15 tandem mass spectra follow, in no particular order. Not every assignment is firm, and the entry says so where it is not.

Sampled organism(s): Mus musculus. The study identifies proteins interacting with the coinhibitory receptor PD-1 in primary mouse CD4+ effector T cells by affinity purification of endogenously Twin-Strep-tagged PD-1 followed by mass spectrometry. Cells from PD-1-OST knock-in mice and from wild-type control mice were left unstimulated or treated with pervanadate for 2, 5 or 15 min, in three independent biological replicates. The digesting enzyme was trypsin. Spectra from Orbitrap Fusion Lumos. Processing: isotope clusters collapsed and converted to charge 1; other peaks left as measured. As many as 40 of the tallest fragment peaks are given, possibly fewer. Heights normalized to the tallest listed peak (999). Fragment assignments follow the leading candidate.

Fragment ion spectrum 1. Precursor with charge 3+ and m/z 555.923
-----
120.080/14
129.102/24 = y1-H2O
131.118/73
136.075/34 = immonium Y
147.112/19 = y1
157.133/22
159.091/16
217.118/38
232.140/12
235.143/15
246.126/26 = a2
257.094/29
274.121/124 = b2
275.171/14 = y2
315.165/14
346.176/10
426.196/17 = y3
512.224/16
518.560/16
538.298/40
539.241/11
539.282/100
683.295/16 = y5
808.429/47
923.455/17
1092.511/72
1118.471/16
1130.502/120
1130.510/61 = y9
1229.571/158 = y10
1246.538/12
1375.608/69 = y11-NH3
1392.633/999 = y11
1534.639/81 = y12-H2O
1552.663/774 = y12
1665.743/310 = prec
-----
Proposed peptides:
1. LC(+57.02)YVGYNIEQEQK with a sodium ion in place of a proton (+21.982 Da); the site is not settled: 0.90

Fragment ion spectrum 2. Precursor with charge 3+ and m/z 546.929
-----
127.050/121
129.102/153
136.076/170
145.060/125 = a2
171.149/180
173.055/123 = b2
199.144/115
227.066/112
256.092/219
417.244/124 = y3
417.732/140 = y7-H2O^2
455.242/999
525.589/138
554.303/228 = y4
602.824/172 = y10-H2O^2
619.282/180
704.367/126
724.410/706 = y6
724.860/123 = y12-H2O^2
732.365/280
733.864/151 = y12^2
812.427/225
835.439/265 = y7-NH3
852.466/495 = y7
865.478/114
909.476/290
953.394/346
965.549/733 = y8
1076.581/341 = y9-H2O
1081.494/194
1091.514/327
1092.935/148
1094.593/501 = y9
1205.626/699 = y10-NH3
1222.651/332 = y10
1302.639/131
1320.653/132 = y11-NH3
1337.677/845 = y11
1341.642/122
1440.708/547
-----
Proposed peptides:
1. GS(+27.99)EDQELQGLHLER: 0.85
Elemental formula: C67H107N21O27
Theoretical neutral mass: 1637.7645 Da
From protein: Unconventional myosin-Ig (Myo1g, Q5SUA5)
Organism: Mus musculus

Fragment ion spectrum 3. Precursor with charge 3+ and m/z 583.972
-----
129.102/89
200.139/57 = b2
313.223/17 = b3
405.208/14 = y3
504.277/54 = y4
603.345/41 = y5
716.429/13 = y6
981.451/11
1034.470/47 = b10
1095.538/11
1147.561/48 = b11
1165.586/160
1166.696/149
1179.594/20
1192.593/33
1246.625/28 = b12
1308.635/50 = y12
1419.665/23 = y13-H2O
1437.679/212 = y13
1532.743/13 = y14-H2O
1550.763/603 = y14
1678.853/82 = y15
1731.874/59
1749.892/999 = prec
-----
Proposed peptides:
1. AKIEESPGAELVVTER plus a sodium ion in place of a proton (+21.982 Da), site not determined: 0.90
From protein: Programmed cell death protein 1 (Pdcd1, Q02242)
Organism: Mus musculus

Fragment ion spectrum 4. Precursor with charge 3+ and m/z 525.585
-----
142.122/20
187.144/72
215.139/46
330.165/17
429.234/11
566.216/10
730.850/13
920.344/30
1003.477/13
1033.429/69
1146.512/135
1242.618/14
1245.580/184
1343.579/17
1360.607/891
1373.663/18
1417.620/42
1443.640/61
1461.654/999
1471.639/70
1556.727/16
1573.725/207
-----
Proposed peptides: not identified

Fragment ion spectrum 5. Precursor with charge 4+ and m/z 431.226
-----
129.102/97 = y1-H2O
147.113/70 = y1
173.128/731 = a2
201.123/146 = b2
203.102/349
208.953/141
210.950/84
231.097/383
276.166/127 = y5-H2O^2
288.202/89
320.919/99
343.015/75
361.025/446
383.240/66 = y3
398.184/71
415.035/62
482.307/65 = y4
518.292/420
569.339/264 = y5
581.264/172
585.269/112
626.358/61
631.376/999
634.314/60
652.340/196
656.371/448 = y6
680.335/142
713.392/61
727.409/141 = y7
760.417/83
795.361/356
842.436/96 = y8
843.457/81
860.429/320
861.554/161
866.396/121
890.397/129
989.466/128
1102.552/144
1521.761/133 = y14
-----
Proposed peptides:
1. TVAIH(+57.02)SDVDASSVHVK: 0.60
2. TVAIHSD(+57.02)VDASSVHVK: 0.10
Too few site-determining ions to place the modification firmly.

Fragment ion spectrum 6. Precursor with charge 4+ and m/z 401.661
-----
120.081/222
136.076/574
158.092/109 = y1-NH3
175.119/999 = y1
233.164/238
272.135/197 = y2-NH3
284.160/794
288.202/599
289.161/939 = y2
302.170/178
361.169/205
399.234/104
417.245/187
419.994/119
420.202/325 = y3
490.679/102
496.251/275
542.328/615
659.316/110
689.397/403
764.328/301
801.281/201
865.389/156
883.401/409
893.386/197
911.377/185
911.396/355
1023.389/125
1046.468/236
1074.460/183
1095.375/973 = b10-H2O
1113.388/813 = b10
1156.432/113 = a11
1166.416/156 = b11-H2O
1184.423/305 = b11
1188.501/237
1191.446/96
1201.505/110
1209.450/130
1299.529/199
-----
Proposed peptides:
1. ELEDATETADAMNR + a calcium ion in place of two protons (+37.947 Da) (site open): 0.40

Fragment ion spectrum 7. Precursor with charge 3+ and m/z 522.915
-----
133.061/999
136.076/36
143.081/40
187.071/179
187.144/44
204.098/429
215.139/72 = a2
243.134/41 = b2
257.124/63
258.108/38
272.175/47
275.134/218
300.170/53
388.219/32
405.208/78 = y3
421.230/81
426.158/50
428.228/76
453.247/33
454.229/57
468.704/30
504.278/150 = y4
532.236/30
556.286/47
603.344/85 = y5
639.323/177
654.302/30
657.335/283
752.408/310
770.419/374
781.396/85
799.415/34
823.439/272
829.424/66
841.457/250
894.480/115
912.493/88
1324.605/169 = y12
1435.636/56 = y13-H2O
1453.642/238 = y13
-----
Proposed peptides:
1. IEESPGAELVVTER + a calcium ion in place of two protons (+37.947 Da) (site open): 0.40

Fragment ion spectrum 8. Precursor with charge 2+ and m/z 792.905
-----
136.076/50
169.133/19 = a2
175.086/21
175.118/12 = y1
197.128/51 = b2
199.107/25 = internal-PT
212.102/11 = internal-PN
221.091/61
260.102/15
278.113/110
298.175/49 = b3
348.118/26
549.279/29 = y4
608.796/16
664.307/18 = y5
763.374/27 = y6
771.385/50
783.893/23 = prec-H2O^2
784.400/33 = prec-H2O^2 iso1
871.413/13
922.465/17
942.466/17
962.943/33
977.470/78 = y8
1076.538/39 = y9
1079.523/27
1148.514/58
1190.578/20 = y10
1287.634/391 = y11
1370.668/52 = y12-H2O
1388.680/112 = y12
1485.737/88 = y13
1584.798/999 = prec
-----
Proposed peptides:
1. VPTPNVS(+27.99)VVDLTC(+57.02)R: 0.90
Elemental formula: C67H113N19O23S
Theoretical neutral mass: 1583.7977 Da

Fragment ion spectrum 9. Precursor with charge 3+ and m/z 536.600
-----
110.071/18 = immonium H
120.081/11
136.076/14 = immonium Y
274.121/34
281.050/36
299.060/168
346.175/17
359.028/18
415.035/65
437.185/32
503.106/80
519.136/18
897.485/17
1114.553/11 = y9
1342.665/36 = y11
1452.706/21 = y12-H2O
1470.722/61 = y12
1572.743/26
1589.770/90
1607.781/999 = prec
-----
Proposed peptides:
1. HQVEYLGLLENVR with a calcium ion in place of two protons (+37.947 Da); the site is not settled: 0.40

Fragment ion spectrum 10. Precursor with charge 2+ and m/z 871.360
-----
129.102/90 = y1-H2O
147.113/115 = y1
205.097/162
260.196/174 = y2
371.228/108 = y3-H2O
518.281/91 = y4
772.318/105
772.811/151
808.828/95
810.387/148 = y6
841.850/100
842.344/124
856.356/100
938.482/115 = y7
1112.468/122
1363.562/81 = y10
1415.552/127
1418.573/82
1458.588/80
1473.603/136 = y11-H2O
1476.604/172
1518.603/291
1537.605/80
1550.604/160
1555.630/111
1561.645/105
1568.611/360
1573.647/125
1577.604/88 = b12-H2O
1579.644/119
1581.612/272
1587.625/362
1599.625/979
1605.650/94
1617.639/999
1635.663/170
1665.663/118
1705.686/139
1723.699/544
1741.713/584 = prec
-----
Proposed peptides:
1. YSQKEDKYEEEIK plus an iron(III) ion in place of three protons (+52.911 Da), site not determined: 0.40

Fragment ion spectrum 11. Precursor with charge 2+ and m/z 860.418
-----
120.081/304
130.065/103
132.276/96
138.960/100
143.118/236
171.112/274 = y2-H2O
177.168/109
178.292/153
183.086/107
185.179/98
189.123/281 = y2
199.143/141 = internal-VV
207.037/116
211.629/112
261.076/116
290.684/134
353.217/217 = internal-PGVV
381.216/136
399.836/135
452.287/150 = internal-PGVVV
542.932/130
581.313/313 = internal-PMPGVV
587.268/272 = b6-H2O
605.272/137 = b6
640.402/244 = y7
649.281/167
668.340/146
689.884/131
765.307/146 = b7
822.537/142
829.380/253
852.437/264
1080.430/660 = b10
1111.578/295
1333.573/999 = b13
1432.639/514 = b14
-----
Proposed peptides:
1. DTSSTLC(+57.02)SPMPGVVVAV: 0.90
Elemental formula: C72H122N18O26S2
Theoretical neutral mass: 1718.8219 Da
From protein: Propionyl-CoA carboxylase alpha chain, mitochondrial (Pcca, Q91ZA3)
Organism: Mus musculus
Termini: one end was not made by the enzyme

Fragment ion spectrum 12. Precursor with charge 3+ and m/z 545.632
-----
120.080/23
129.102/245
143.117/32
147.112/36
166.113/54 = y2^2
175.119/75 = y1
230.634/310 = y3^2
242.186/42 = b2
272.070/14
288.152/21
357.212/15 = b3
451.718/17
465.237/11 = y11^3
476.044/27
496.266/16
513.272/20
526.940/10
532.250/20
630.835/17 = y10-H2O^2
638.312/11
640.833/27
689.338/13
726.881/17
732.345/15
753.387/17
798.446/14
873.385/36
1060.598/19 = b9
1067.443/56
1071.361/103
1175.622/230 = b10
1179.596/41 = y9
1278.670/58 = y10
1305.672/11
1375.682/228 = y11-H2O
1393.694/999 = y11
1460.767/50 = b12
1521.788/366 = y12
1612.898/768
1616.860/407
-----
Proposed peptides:
1. LKDVLLQVEDERR with a sodium ion in place of a proton (+21.982 Da); the site is not settled: 0.90
From protein: Myosin-9 (Myh9, Q8VDD5)
Organism: Mus musculus

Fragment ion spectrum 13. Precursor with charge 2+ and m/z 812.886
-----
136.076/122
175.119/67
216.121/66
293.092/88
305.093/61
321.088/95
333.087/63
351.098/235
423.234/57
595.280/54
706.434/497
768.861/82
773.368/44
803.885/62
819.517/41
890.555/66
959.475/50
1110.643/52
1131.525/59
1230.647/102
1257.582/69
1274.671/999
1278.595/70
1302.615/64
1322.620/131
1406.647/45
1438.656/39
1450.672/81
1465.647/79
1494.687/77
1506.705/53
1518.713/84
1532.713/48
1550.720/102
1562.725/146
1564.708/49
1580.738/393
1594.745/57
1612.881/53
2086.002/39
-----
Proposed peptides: unassigned

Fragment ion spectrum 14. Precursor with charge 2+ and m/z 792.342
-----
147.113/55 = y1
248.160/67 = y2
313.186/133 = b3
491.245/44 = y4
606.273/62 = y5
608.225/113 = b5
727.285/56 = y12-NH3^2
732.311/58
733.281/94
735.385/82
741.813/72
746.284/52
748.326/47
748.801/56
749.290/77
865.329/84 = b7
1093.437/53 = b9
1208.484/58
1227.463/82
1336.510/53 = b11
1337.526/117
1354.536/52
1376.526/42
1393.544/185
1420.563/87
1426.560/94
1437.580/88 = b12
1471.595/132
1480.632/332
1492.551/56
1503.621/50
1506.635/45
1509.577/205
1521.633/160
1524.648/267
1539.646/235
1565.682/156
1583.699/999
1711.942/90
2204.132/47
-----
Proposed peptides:
1. IAQLEEQLDNETK plus an iron(III) ion in place of three protons (+52.911 Da), site not determined: 0.90
From protein: Myosin-9 (Myh9, Q8VDD5)
Organism: Mus musculus

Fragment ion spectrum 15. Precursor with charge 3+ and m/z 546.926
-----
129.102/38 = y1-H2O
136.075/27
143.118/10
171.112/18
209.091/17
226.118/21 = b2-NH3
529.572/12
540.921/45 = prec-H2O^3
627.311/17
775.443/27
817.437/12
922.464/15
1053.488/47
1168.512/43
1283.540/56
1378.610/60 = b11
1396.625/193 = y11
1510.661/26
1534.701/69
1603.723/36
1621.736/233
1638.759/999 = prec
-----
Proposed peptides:
1. NKE(+57.02)QLSDMMMINK: 0.10
2. NKEQLSD(+57.02)MMMINK: 0.05
3. NKEQLSDMMM(+57.02)INK: 0.05
4. NKEQLSDMM(+57.02)MINK: 0.05
Too few site-determining ions to place the modification firmly.